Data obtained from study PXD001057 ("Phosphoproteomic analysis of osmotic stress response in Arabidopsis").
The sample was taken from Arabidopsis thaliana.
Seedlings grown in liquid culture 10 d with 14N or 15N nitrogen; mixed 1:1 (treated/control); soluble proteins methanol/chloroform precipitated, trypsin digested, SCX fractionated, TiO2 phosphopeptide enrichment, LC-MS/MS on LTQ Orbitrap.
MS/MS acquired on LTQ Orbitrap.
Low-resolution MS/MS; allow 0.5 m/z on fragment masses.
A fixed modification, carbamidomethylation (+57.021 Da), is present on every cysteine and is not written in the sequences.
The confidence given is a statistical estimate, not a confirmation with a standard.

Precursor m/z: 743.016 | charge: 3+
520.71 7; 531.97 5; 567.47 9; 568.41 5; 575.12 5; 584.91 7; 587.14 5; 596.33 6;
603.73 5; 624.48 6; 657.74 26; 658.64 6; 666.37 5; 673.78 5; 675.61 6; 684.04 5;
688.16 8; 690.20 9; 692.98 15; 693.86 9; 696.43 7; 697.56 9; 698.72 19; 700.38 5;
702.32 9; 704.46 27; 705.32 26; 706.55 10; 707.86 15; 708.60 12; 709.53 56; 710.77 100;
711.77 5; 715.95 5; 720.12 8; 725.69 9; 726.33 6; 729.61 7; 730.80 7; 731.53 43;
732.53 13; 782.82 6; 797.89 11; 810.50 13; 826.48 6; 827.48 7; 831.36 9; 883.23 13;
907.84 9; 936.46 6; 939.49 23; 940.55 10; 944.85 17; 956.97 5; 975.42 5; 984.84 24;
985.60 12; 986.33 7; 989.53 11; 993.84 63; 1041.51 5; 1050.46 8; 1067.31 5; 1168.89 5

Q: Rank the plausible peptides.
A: LKPQS(+79.97)PLGGTTQENEGFTDK (highly likely)

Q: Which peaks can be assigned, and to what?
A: 531.97 [b11-H3PO4++]; 567.47 [y5+]; 584.91 [y10++]; 696.43 [y6+]; 709.53 [b13++]; 710.77 [precursor-H3PO4+++]; 731.53 [b6+]; 732.53 [b6+ isotope]; 810.50 [y7+]; 827.48 [b7-NH3+]; 831.36 [b15++]; 939.49 [y8+]; 944.85 [y18-H3PO4++ or y17++]; 993.84 [y18++]

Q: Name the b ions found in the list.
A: b6, b13 and b15.

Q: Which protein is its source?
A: Protein IQ-DOMAIN 2 (IQD2, Q93ZH7), residues 402 to 421.